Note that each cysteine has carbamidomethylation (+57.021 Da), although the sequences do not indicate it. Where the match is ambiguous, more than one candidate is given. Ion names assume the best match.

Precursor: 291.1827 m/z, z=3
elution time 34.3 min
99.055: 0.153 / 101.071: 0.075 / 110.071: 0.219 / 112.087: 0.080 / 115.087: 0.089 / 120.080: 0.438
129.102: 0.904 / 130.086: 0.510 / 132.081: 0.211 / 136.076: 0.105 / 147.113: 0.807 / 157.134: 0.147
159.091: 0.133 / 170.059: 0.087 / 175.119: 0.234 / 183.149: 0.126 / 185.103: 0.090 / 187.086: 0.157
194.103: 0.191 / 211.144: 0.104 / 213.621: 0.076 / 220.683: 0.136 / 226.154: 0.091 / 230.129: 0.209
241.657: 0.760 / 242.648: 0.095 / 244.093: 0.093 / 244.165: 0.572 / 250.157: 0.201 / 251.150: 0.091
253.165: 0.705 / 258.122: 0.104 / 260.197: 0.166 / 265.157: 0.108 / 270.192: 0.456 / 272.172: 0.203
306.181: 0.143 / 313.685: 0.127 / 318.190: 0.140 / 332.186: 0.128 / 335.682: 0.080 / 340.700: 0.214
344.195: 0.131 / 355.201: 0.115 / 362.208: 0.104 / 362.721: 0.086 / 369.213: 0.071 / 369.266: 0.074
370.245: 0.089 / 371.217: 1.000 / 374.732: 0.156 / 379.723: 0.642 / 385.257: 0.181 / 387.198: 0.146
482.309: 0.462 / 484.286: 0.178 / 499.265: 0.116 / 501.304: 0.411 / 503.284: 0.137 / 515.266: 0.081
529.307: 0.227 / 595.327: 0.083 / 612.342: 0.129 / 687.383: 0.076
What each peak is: {"y1": 147.113, "y2": 260.197, "y4": 503.284, "y6²⁺": 379.723, "b2": 270.192, "b3": 369.266, "b4": 484.286, "b4²⁺": 242.648, "b5": 612.342, "y1-H2O": 129.102, "y1-NH3": 130.086, "y3-H2O": 370.245, "y6-NH3²⁺": 371.217, "b2-NH3": 253.165, "b5-NH3": 595.327, "int. RVDQ": 499.265, "immonium Q": 101.071, "immonium R-NH3": 112.087}
Likeliest peptide: LRVDQLK
Probability correct: 99%
Mods: none | Molecular formula: C38H70N12O11 | Error: -2.8 ppm | Explained intensity: 43% | Bond coverage: 6 of 6 | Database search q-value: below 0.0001

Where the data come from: The sample comes from Cricetulus griseus. Sample details: strain: CHO-K1 (monoclonal antibody producing); material: cells; medium: SFM-II; treatment: temperature shift to 31 °C. The protein sample was treated with trypsin for digestion. Measured on Orbitrap Eclipse (HCD).